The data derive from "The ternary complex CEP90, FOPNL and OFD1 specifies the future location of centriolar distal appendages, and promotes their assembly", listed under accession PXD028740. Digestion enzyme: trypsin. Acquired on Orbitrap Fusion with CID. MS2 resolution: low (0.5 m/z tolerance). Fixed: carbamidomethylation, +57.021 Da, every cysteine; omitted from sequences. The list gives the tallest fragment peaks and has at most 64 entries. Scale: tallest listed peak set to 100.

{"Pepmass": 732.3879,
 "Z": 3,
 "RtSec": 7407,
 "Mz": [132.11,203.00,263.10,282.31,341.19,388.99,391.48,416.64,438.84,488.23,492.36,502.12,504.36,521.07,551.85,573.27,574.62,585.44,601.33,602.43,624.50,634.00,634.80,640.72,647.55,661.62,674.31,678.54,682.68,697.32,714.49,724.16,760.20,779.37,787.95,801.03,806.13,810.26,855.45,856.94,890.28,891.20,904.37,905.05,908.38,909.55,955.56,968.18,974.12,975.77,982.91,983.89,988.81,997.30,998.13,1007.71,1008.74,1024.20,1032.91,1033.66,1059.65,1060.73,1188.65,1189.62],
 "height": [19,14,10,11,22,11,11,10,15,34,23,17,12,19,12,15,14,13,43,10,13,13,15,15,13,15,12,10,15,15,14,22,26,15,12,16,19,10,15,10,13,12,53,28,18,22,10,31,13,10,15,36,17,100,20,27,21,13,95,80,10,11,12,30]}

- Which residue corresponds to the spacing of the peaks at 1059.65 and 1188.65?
  Subtraction gives 129.00, which matches the residue mass of glutamate (E) (129.04).

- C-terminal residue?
  L/I (leucine or isoleucine).

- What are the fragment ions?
  132.11 y1 +L | 203.00 y2 +A | 488.23 y4 +VW | 585.44 y5 +P | 779.37 y7 +GH | 908.38 y8 +E | 1007.71 y9 +V | 504.36 y9^2 | 282.31 b3 +LPA | 492.36 b5 +PL | 502.12 b10^2 | 1059.65 b11 +G | 1188.65 b12 +E | 806.13 b16^2 | 904.37 b18^2 +PV | 997.30 b19^2 +W | 1032.91 b20^2 +A | 1008.74 y9 M+1

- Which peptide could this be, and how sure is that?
  LPAPLPGLQDGEVEGHPVWAL
How sure: 99%